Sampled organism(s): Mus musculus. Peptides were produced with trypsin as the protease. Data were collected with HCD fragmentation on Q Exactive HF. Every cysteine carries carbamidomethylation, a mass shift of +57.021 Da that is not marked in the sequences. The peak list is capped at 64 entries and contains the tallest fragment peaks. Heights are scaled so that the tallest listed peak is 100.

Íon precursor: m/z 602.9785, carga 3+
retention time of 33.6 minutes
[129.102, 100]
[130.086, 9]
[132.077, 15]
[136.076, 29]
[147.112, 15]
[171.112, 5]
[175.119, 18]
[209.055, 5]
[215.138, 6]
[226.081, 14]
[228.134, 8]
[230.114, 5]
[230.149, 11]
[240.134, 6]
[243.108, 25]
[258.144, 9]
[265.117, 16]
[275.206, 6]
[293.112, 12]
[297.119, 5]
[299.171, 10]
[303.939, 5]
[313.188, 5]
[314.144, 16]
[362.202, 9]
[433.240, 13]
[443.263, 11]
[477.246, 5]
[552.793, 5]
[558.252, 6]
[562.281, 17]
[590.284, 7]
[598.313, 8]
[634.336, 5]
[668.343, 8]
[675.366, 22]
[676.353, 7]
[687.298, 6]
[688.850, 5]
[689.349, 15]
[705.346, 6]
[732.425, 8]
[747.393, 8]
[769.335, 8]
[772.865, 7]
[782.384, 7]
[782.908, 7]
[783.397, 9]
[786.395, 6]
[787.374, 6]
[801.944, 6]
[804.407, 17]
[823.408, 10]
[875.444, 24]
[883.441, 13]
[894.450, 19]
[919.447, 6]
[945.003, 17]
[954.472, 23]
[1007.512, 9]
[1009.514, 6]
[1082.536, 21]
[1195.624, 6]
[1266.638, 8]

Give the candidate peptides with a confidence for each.
NQAVQALQATNHNLER (high)

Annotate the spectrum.
y1 at 175.119; b2-NH3 at 226.081; b2 at 243.108; b3-NH3 at 297.119; int(QAV) at 299.171; int(QAL) at 313.188; b3 at 314.144; y10^2 at 598.313; y5 at 668.343; y12-H2O^2 at 688.850; y12-NH3^2 at 689.349; y13^2 at 747.393; y6 at 782.384; y14^2 at 782.908; y7 at 883.441; y8 at 954.472; b10-H2O at 1007.512; y9 at 1082.536; y10 at 1195.624; y11 at 1266.638